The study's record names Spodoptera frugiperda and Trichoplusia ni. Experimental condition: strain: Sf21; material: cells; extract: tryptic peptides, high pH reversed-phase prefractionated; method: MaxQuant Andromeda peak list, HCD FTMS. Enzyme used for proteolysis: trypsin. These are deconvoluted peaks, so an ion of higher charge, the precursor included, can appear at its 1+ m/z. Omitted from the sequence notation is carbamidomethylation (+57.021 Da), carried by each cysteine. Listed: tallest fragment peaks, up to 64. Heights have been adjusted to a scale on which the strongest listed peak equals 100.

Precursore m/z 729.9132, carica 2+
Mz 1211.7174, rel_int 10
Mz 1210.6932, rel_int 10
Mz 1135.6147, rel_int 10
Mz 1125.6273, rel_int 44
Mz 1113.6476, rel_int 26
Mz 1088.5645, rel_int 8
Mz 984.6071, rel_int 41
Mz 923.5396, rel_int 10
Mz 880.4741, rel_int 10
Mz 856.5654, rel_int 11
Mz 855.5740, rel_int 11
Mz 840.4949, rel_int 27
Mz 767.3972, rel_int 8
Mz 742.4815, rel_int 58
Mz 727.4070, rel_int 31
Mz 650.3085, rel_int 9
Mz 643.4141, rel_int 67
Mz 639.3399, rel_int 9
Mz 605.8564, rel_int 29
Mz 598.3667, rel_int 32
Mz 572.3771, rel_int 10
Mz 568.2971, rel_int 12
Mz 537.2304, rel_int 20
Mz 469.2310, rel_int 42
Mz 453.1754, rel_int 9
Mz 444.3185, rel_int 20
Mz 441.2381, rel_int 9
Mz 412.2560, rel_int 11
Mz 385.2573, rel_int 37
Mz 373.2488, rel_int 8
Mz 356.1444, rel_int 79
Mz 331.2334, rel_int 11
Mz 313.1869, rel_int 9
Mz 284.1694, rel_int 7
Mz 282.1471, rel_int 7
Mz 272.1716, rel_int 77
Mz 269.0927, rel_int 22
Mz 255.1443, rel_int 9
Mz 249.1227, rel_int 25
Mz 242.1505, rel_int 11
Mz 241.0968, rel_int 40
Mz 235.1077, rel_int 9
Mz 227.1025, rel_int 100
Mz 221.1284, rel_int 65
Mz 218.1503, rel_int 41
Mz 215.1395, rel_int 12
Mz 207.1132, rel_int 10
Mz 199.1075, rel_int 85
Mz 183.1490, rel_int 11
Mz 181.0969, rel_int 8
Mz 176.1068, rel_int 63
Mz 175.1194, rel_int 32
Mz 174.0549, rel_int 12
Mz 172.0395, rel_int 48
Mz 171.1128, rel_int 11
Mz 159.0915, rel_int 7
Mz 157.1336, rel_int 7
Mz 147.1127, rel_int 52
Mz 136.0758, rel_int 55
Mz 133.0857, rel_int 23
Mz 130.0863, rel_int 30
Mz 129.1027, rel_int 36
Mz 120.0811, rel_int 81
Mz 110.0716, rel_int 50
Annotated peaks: y1 +K 147.11 | y2 +A 218.15 | y3 +L 331.23 | y4 +L 444.32 | y5 +Q 572.38 | y6 +A 643.41 | y7 +V 742.48 | y8 +L 855.57 | y9 +E 984.61 | y10 +E 1113.65 | y11 +P 1210.69 | y11^2+ 605.86 | b2 +FT 249.12 | y1-H2O 129.10 | y1-NH3 130.09 | a2 221.13 | int(AQL) 313.19 | int(PEE) 356.14 | int(LVAQ) 412.26 | int(PEEL) 469.23 | int(PEELV) 568.30 | imm F 120.08
Best match: FTPEELVAQLLAK [confident]
PTMs: none; Calculated mass: 1457.8130 Da; Error: -0.8 ppm; Matched intensity: 43%; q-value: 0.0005; Neutral mass: 1457.812 Da